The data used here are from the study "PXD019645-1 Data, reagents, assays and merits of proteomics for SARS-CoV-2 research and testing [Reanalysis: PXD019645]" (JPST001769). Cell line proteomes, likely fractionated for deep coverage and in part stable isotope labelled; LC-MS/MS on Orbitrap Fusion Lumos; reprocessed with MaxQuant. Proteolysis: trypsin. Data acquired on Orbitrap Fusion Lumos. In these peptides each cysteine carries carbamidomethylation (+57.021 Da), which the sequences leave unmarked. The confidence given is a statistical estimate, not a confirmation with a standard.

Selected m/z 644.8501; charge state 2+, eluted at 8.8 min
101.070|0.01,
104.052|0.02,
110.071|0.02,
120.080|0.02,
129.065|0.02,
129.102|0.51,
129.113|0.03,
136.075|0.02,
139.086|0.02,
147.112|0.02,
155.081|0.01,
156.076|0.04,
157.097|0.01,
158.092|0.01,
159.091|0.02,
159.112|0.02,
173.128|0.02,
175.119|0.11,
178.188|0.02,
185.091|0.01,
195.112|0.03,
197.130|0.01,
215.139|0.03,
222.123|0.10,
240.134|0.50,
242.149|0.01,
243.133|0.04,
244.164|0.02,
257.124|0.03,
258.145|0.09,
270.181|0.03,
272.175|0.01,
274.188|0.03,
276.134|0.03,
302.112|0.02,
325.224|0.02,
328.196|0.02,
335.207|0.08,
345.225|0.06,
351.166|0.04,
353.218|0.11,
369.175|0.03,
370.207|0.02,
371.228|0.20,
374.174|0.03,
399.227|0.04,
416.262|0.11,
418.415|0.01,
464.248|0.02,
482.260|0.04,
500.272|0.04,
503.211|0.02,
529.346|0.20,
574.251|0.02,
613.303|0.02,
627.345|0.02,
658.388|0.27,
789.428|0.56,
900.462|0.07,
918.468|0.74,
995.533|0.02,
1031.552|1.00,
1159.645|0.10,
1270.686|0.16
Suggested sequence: EKLEMELAAVR (0.99)
PTMs: none
Monoisotopic mass: 1287.6857 Da
Precursor mass error: -0.0 ppm
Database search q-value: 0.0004
Precursor neutral mass: 1287.686 Da
Peak labels: 104.05 imm. M; 129.11 imm. R; 158.09 y1-NH3; 175.12 y1; 215.14 int(LE-CO); 240.13 b2-H2O; 242.15 int(AAV); 243.13 int(LE); 258.15 b2; 274.19 y2; 328.20 y3-NH3; 345.23 y3; 353.22 b3-H2O; 371.23 b3; 374.17 int(LEM); 416.26 y4; 482.26 b4-H2O; 500.27 b4; 529.35 y5; 613.30 b5-H2O; 658.39 y6; 789.43 y7; 900.46 y8-H2O; 918.47 y8; 1031.55 y9; 1159.65 y10